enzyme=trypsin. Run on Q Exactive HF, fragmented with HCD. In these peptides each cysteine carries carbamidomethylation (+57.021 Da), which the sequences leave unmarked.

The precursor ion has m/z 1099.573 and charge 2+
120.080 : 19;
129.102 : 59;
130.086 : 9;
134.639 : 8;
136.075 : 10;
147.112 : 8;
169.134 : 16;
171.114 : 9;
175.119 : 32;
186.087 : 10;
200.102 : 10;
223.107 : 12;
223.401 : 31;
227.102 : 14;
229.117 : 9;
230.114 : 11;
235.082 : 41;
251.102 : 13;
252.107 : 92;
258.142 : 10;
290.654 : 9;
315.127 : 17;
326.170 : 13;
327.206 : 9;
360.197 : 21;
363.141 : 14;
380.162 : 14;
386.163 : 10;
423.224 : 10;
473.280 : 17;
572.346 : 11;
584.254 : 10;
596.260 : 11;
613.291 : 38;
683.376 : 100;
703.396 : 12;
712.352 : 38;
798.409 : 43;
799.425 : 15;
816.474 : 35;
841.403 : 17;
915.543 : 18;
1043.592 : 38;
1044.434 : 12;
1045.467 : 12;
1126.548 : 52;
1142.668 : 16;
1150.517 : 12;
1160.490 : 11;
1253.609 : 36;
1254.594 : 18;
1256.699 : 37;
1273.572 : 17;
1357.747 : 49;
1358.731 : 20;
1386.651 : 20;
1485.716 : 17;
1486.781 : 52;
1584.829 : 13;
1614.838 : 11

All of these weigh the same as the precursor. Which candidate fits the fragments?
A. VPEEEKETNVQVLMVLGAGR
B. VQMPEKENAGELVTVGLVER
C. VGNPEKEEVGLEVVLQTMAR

A (VPEEEKETNVQVLMVLGAGR).

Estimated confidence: 0.99
Peak labels: 169.134: a2+; 175.119: y1+; 186.087: internal GAG; 326.170: b3+; 360.197: y4+; 473.280: y5+; 572.346: y6+; 584.254: b5+; 703.396: y7+; 712.352: b6+; 799.425: y15-NH3++; 816.474: y8+; 841.403: b7+; 915.543: y9+; 1043.592: y10+; 1142.668: y11+; 1256.699: y12+; 1357.747: y13+; 1486.781: y14+